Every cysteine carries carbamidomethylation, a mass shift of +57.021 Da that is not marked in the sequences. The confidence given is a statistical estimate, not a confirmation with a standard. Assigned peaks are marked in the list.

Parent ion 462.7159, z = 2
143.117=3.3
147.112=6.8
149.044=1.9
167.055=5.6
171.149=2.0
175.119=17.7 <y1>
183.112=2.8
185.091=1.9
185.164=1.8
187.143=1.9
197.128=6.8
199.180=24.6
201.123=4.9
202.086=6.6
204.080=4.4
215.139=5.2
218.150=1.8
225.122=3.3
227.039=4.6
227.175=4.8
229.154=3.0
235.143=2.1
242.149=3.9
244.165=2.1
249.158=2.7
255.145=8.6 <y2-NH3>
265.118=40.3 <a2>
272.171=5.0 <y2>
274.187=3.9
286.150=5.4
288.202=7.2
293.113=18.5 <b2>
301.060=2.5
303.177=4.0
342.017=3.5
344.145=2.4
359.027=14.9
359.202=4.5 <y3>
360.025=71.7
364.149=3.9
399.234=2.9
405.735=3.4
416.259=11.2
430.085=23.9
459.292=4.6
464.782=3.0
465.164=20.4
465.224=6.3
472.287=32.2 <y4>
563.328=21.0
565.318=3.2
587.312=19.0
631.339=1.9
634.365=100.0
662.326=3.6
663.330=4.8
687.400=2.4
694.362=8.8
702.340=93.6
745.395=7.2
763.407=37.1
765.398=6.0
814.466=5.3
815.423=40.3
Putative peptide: EYCLSPR
Posterior probability: 0.95
Modifications: only the fixed ones | Chemical formula: C39H61N11O13S | Theoretical neutral mass: 923.4171 Da | Error: +0.2 ppm | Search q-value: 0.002 | From protein: Holliday junction recognition protein (HJURP, Q8NCD3) | Protein positions: 444-450 | Neutral mass: 923.417 Da | Order not shown by the fragments: E1-Y2

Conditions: organism=Homo sapiens. Sample details: material: kidney glomeruli (laser-microdissected, FFPE biopsy); clinical group: membranous nephropathy. Digest: trypsin. Acquisition instrument: Q Exactive.